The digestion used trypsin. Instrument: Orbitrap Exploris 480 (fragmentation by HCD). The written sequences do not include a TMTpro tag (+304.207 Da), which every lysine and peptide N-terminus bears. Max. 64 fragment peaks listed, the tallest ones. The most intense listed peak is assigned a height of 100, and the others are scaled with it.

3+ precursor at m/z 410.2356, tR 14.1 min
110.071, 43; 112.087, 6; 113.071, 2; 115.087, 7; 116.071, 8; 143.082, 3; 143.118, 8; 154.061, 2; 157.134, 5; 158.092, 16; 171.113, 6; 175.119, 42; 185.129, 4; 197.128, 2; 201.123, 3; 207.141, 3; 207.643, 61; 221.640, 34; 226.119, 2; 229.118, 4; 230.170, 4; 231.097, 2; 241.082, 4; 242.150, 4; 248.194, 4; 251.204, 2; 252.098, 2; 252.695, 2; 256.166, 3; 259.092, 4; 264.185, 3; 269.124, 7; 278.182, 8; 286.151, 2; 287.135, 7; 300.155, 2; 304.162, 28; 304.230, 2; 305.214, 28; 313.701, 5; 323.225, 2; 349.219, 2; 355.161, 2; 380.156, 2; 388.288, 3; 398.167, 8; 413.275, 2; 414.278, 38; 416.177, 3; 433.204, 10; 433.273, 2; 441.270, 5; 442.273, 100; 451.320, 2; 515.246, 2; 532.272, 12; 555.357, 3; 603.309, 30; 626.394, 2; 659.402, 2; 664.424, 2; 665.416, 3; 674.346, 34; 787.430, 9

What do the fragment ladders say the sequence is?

The neutral mass is 1227.685 Da for the 3+ precursor at m/z 410.2356.

The y series goes from the C-terminus, and its starting value is water plus a proton (19.018):
y1 175.119: +156.101 = R
y2 304.162: +129.043 = E
y3 433.204: +129.042 = E
y4 532.272: +99.068 = V
y5 603.309: +71.037 = A
y6 674.346: +71.037 = A
y7 787.430: +113.084 = L/I
What remains between the final y ion and the whole peptide (MH+)? 441.26 = H with the terminal +304.21

The b series goes from the N-terminus, and its starting value is a proton (1.007):
b1 442.273: +441.266 = H with the terminal +304.21
b2 555.357: +113.084 = L/I
b3 626.394: +71.037 = A

Assigned peptide HLAAVEER, theoretical mass 1227.690 Da. The masses do not tell L from I, so that choice is not read from the ladders.

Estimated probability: 0.99
Matched peaks:
110.071 Imm-H
112.087 Imm-R-NH3
115.087 AA-CO internal
143.082 AA internal
143.118 AV-CO internal
157.134 LA-CO internal
158.092 y1-NH3
171.113 AV internal
175.119 y1
185.129 LA internal
201.123 VE-CO internal
221.640 b1++
229.118 VE internal
231.097 EE-CO internal
241.082 EE-H2O internal
242.150 AAV internal
256.166 LAA internal
259.092 EE internal
278.182 b2++
286.151 y2-H2O
287.135 y2-NH3
300.155 AVE internal
304.162 y2
305.214 cleaved tag
313.701 b3++
349.219 b4++
414.278 a1
416.177 y3-NH3
433.204 y3
442.273 b1
515.246 y4-NH3
532.272 y4
555.357 b2
603.309 y5
626.394 b3
674.346 y6
787.430 y7